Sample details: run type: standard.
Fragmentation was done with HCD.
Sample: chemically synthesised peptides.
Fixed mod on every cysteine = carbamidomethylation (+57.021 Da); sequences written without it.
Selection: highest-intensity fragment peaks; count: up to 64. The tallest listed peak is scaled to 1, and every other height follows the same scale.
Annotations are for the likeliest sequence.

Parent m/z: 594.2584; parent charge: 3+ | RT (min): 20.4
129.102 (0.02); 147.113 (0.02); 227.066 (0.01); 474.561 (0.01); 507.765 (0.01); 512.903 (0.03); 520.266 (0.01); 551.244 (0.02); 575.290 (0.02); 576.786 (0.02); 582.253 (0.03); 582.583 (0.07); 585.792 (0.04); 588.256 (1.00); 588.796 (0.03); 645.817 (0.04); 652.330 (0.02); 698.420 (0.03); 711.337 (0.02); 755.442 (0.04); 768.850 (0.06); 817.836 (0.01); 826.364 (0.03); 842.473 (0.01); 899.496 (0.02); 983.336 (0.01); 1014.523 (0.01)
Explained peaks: [(588.256, "p-H2O+++"), (768.850, "y12++"), (645.817, "y10++"), (588.796, "y9++"), (512.903, "y12+++"), (826.364, "y13++"), (711.337, "y11++"), (129.102, "y1-H2O+"), (652.330, "y5+"), (551.244, "y13+++"), (147.113, "y1+"), (817.836, "b13++"), (520.266, "y8++"), (227.066, "b2-H2O+"), (474.561, "y11+++"), (983.336, "b8-H2O+")]
Matches:
* EDDMNHCVKTFQEK [99%]
Share of listed intensity explained: 82%; Backbone bonds with an ion: 8 of 13; Neutral mass: 1779.753 Da